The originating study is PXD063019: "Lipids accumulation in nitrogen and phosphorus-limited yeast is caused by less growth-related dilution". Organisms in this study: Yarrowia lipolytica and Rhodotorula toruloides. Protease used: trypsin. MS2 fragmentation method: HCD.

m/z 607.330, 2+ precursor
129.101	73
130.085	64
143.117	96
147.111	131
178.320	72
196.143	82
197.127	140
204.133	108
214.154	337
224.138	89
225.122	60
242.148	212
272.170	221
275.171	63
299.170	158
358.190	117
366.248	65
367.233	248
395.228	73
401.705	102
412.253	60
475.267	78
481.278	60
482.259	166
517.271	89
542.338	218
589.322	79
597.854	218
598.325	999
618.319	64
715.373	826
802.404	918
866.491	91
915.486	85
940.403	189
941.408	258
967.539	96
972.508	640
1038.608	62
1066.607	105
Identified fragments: {"y1": 147.111, "y2": 204.133, "y3": 275.171, "y6": 517.271, "y7": 618.319, "y8": 715.373, "y8^2": 358.190, "y9": 802.404, "y9^2": 401.705, "y10": 915.486, "y11": 972.508, "b2": 242.148, "b3": 299.170, "b4": 412.253, "y1-H2O": 129.101, "y1-NH3": 130.085, "b2-H2O": 224.138, "b2-NH3": 225.122, "b4-NH3": 395.228, "b5-H2O": 481.278, "b5-NH3": 482.259, "a2": 214.154, "prec-H2O^2": 598.325}
Interpretation: QLGISPTGNAAGK
Probability: 99%
Molecular formula: C51H88N16O18
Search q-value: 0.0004
Order not fixed by the main ion series: Q1-L2, G8-A10